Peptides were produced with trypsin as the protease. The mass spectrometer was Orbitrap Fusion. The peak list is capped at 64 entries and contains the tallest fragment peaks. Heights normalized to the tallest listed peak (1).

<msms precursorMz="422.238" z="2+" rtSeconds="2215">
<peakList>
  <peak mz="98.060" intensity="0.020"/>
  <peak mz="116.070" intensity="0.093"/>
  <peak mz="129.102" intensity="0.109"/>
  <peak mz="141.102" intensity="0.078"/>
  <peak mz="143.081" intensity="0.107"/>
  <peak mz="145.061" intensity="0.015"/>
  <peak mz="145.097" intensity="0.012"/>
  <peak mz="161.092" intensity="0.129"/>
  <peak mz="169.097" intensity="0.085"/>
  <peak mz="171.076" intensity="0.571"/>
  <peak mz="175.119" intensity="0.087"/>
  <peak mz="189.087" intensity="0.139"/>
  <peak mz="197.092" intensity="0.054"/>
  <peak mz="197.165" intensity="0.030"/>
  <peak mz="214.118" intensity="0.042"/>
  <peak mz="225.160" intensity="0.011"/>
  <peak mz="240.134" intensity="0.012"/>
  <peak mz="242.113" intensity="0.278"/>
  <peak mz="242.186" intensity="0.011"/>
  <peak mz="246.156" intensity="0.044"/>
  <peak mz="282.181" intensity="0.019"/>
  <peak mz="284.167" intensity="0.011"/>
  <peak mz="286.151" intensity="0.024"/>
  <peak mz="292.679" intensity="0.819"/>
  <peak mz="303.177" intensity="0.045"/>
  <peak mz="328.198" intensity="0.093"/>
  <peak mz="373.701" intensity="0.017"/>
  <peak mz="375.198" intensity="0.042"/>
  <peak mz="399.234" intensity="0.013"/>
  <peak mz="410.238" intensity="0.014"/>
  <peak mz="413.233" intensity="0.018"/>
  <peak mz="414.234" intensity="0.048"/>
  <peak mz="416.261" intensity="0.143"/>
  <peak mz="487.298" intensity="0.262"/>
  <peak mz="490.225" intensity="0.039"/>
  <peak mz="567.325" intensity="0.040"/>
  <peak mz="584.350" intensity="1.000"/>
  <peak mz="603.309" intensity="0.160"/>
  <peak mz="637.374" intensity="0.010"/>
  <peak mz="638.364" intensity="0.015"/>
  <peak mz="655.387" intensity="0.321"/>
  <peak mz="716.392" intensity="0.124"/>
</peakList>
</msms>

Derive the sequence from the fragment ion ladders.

The precursor ion at m/z 422.238 carries charge 2+, so its neutral mass is 842.461 Da.

y ions: C-terminus first, starting mass water plus a proton (19.018):
y1 175.119: +156.101 = R
y2 303.177: +128.058 = Q
y3 416.261: +113.084 = L/I
y4 487.298: +71.037 = A
y5 584.350: +97.052 = P
y6 655.387: +71.037 = A
Interval from the last y ion to the full peptide (MH+): 188.08 = tentatively G + M, or S + T, order unknown

Reading, N- to C-terminus: {188.08}APALQR (unresolved stretches are given as masses). L = Leu or Ile.

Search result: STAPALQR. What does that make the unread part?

ST weighs 188.080, for the gap of 188.08.
Total: 842.461 Da calculated, 842.461 Da from the precursor.

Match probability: 0.99
Assignments: 175.12 is y1 | 303.18 is y2 | 416.26 is y3 | 487.30 is y4 | 584.35 is y5 | 292.68 is y5(2+) | 655.39 is y6 | 328.20 is y6(2+) | 189.09 is b2 | 286.15 is y2-NH3 | 399.23 is y3-NH3 | 567.33 is y5-NH3 | 284.17 is y5-NH3(2+) | 638.36 is y6-NH3 | 171.08 is b2-H2O | 242.11 is b3-H2O | 161.09 is a2 | 413.23 is precursor-H2O(2+) | 141.10 is internal-AP-CO | 169.10 is internal-AP | 240.13 is internal-APA | 282.18 is internal-PAL | 410.24 is internal-PALQ
Probable co-eluting peptide: KLLDEAR, 2+, precursor 422.75. Ions: 242.19 is b2 | 246.16 is y2 | 375.20 is y3 | 490.23 is y4 | 603.31 is y5 | 716.39 is y6